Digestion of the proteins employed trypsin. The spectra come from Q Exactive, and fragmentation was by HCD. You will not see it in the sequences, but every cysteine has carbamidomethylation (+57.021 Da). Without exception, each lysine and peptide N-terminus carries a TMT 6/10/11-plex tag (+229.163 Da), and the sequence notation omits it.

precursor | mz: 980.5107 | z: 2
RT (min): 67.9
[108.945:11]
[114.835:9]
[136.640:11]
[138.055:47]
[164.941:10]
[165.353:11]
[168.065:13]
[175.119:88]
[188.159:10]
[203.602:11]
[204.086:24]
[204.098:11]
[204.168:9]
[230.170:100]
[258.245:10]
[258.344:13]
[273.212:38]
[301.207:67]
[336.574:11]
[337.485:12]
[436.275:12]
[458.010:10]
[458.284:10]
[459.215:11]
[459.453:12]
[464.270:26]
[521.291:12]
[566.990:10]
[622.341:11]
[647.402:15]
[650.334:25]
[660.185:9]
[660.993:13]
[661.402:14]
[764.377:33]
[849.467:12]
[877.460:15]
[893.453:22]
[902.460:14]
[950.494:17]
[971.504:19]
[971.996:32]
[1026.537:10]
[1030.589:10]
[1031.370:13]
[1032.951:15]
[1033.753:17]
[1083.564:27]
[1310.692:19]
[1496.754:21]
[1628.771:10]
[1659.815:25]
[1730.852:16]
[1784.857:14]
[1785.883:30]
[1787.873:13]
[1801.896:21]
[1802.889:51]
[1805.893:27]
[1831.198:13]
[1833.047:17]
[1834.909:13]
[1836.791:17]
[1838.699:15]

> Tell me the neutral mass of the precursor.
Computed: 1959.007 Da. Method: (m/z − 1.00728) × 2.

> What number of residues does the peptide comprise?
13 residues in total.

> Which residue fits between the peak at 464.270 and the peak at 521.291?
That is a gap of 57.021, so it matches glycine (G) (residue mass 57.021).

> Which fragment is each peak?
230.170 (tag ion) | 175.119 (y1) | 301.207 (b1) | 273.212 (a1) | 764.377 (b5) | 971.996 (parent-NH3++) | 1083.564 (y7) | 464.270 (b2) | 1659.815 (y12) | 650.334 (b4) | 893.453 (b12++) | 1496.754 (y11) | 1310.692 (y9) | 971.504 (parent-H2O++) | 877.460 (b6) | 647.402 (y3) | 436.275 (a2) | 849.467 (a6) | 521.291 (b3) | 622.341 (a4) | 1026.537 (y6)

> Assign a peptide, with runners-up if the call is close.
AYGENIGYSEKDR (firm)

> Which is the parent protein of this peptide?
Sodium/potassium-transporting ATPase subunit beta-1 (Atp1b1, P14094), residues 279 to 291.